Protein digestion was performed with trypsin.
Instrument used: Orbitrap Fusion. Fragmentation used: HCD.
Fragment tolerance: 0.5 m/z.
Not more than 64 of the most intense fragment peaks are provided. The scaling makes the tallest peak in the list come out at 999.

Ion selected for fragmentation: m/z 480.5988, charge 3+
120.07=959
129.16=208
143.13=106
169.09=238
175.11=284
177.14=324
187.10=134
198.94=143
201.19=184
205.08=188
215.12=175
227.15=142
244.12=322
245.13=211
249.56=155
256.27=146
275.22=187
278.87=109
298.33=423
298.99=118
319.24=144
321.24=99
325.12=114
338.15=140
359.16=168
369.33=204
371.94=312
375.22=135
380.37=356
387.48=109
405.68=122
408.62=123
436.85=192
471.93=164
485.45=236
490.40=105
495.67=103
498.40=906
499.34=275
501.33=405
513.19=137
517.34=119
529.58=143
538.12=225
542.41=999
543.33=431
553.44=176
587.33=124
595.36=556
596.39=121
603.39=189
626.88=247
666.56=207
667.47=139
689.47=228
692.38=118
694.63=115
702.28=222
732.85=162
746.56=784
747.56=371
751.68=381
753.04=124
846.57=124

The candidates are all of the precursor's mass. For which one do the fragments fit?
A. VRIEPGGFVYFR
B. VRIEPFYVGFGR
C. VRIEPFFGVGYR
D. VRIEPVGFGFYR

Option D: VRIEPVGFGFYR.

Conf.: almost certain
Fragment ions: 120.07 [imm(F)] | 175.11 [y1] | 256.27 [b2] | 298.33 [b5^2+] | 321.24 [y2-NH3] | 338.15 [y2] | 369.33 [b3] | 471.93 [y8^2+] | 485.45 [y3] | 498.40 [b4] | 499.34 [b4 13C] | 542.41 [y4] | 543.33 [y4 13C] | 595.36 [b5] | 596.39 [b5 13C] | 689.47 [y5] | 694.63 [b6] | 746.56 [y6] | 747.56 [y6 13C] | 751.68 [b7]